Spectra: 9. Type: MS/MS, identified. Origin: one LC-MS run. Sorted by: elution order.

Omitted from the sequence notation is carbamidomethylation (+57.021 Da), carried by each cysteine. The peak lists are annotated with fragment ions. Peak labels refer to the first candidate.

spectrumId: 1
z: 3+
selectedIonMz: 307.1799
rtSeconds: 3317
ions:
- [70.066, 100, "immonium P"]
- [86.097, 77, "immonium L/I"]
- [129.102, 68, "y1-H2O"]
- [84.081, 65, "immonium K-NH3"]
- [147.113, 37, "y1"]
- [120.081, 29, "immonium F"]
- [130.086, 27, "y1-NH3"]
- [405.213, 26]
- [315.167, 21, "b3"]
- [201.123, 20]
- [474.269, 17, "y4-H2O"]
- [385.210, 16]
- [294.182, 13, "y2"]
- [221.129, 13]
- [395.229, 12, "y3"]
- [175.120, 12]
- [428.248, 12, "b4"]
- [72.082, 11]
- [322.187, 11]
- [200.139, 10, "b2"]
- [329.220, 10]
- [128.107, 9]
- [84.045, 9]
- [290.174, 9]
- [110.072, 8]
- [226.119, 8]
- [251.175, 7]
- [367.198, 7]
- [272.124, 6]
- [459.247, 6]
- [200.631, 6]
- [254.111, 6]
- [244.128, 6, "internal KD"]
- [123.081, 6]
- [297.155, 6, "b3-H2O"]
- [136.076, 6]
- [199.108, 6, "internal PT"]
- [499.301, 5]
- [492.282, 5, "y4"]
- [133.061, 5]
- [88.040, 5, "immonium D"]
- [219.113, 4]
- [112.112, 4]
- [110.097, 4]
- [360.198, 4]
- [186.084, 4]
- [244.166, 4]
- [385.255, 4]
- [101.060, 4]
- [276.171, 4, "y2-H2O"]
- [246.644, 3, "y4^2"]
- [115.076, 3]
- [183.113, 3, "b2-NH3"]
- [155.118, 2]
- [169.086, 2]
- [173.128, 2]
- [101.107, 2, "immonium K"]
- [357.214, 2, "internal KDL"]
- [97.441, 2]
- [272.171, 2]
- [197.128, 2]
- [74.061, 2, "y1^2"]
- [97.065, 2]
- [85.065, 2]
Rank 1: AKDLPTFK
Probability: 99%
Alternative assignments: none in contention
Chemical formula: C43H70N10O12 | Share of listed intensity explained: 66% | Bonds covered: 6 of 7 | Observed mass: 918.518 Da

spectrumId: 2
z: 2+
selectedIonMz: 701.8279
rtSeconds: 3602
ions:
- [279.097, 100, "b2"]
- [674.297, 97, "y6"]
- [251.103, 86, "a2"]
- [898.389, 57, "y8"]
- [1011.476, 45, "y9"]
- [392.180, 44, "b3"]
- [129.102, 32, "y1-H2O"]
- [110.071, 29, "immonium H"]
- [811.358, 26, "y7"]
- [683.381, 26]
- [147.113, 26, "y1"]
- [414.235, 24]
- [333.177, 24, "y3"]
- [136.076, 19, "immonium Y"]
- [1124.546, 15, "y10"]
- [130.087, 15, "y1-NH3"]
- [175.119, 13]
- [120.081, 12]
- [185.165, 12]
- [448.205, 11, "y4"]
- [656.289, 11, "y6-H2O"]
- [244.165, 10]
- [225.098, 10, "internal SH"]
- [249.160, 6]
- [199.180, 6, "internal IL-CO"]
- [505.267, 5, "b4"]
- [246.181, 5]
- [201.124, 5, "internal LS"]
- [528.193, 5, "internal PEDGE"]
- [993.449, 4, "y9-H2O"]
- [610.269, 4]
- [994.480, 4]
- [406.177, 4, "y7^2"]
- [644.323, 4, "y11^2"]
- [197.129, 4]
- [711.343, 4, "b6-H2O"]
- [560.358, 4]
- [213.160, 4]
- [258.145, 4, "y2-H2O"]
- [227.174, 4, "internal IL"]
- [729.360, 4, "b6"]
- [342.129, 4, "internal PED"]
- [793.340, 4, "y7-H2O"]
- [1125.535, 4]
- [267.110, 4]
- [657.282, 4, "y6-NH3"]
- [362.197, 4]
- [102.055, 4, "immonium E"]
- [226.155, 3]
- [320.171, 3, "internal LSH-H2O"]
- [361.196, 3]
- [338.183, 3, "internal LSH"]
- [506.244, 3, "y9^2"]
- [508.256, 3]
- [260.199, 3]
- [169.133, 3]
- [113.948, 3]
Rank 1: DYILSHPEDGEK
Probability: 99%
Alternative assignments: none in contention
Chemical formula: C61H91N15O23 | Share of listed intensity explained: 82% | Bonds covered: 9 of 11 | Observed mass: 1401.641 Da

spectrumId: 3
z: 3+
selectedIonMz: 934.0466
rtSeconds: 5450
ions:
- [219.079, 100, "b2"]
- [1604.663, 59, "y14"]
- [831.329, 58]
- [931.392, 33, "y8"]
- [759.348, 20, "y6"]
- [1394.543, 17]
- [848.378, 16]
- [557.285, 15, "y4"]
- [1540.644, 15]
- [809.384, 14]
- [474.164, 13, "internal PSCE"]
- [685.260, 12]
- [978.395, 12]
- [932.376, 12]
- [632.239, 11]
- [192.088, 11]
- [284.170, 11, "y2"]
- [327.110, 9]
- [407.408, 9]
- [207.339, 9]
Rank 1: SMFPSCEGTAQPLDNSM[Oxidation]GDSDCLHK
Probability: 90%
Alternative assignments: none in contention
Chemical formula: C112H174N32O44S4 | Share of listed intensity explained: 55% | Bonds covered: 6 of 24 | Observed mass: 2799.118 Da

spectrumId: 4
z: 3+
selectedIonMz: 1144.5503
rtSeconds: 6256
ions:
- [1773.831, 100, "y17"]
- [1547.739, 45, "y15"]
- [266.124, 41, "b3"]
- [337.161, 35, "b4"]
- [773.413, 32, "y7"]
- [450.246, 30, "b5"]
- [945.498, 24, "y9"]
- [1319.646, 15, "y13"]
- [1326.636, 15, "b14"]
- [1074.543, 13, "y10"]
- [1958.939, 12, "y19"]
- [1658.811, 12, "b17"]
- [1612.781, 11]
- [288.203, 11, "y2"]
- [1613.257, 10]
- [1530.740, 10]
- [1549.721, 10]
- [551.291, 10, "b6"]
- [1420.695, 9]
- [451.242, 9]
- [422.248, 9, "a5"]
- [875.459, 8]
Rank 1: AHGALTSDNSGTTLFGKPEPMSSAEATPTASEIR
Probability: 90%
Alternative assignments: none in contention
Chemical formula: C144H231N41O54S | Share of listed intensity explained: 86% | Bonds covered: 13 of 33 | Observed mass: 3430.629 Da

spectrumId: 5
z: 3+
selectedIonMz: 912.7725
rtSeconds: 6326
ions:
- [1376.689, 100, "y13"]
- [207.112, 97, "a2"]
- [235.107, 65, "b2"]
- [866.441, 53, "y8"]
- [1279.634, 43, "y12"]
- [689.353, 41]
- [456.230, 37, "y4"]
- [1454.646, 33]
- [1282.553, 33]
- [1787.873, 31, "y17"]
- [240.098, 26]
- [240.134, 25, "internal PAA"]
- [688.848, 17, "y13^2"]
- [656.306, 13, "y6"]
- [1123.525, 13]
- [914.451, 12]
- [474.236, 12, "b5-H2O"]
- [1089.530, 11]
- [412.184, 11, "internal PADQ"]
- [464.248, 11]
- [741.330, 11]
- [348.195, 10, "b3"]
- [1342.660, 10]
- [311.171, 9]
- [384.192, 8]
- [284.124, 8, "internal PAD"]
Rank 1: SFLGSPAAMSPADQPPSTQPLAEGSHR
Probability: 90%
Alternative assignments: none in contention
Chemical formula: C117H182N34O40S | Share of listed intensity explained: 71% | Bonds covered: 8 of 26 | Observed mass: 2735.296 Da

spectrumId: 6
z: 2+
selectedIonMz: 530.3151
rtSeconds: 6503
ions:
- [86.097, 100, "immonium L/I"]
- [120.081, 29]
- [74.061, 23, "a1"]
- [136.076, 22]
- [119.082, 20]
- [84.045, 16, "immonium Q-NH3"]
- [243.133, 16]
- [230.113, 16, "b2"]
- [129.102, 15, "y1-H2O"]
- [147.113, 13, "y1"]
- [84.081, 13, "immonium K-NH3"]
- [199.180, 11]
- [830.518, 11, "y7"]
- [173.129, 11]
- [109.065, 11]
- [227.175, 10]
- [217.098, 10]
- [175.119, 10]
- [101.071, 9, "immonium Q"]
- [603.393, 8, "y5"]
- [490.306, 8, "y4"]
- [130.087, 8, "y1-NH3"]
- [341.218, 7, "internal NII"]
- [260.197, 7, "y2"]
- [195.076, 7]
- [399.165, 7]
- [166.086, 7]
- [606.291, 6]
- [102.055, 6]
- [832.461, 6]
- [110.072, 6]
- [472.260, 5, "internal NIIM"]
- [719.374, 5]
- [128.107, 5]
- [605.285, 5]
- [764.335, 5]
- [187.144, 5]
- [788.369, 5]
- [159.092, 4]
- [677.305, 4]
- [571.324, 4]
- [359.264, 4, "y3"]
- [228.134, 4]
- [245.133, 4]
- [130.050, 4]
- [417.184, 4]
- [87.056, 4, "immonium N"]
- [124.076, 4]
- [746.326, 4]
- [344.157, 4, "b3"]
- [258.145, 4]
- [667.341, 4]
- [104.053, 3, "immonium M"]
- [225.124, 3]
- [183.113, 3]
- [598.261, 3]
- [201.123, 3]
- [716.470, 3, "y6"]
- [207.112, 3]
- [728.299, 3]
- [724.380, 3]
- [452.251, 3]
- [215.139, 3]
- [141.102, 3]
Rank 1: TQNIIMVLK
Probability: 99%
Alternative assignments: none in contention
Chemical formula: C47H86N12O13S | Share of listed intensity explained: 48% | Bonds covered: 7 of 8 | Observed mass: 1058.616 Da

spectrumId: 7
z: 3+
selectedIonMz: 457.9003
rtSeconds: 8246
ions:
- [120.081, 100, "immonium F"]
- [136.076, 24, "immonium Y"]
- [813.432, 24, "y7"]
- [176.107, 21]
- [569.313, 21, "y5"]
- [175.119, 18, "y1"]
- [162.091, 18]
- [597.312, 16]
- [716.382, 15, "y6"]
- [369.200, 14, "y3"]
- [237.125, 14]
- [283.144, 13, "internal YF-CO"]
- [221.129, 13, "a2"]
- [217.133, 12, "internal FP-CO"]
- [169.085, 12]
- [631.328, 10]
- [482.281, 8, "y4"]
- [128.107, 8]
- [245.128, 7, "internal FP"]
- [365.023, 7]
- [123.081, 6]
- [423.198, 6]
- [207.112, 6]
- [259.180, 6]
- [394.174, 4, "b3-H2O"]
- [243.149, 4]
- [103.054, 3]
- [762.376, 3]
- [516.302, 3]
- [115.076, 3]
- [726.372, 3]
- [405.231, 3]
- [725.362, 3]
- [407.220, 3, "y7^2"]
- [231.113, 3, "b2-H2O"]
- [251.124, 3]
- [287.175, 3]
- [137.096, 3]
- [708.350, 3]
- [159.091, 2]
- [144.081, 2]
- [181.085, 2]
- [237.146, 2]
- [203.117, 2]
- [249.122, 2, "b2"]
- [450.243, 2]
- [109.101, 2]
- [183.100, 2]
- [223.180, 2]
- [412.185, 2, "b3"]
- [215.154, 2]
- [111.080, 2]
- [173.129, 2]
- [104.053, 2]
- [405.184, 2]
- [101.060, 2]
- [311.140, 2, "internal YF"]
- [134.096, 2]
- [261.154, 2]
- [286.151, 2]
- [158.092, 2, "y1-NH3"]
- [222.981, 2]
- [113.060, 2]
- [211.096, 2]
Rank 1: FTYFPFSLGHR
Probability: 99%
Alternative assignments: none in contention
Chemical formula: C68H90N16O15 | Share of listed intensity explained: 58% | Bonds covered: 8 of 10 | Observed mass: 1370.679 Da

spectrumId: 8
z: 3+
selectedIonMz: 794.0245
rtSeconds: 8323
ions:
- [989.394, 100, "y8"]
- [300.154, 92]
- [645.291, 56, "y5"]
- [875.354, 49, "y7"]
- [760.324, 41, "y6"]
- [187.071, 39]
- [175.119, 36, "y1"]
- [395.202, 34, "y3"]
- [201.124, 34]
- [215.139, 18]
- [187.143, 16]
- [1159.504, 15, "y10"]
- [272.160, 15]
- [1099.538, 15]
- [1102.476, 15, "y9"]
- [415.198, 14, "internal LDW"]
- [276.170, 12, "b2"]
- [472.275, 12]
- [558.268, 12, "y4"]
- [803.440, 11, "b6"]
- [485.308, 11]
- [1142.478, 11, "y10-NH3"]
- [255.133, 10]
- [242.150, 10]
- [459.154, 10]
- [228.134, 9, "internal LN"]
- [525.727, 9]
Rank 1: FKLDWLGNCSGLNDDSYGYR
Probability: 99%
Alternative assignments: none in contention
Chemical formula: C105H150N28O34S | Share of listed intensity explained: 59% | Bonds covered: 11 of 19 | Observed mass: 2379.052 Da

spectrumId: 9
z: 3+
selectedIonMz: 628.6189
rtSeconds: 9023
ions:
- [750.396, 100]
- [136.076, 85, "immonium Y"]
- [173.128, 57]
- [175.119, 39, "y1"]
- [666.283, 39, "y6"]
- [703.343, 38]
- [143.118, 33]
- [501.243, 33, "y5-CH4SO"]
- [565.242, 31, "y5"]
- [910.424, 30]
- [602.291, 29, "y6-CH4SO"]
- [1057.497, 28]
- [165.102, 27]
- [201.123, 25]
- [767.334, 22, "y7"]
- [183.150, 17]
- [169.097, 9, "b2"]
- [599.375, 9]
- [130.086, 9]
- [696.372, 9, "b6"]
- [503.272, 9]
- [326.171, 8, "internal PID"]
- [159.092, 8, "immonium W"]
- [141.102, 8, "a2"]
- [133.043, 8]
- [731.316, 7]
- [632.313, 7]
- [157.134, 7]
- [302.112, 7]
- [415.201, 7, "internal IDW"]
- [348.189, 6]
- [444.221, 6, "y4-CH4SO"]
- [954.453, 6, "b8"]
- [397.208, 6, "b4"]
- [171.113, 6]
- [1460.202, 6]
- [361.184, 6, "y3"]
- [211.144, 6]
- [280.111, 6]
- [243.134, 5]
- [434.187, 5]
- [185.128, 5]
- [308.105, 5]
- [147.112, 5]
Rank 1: APIDWIEEYTTGM[Oxidation]ADR
Probability: 99%
Alternative assignments: none in contention
Chemical formula: C82H122N20O29S | Share of listed intensity explained: 43% | Bonds covered: 9 of 15 | Observed mass: 1882.835 Da

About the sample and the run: Sample species: Mus musculus. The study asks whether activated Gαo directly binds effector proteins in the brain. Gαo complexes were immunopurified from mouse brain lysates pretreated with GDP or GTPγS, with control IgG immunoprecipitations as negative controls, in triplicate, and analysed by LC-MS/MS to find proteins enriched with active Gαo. The sample: material: whole brain lysate immunoprecipitate; treatment: anti-Gαo IP, GTPγS; dose: 100 µM nucleotide; extract: gel plug in-gel tryptic digest. Digested with trypsin. Instrument used: Q Exactive Plus.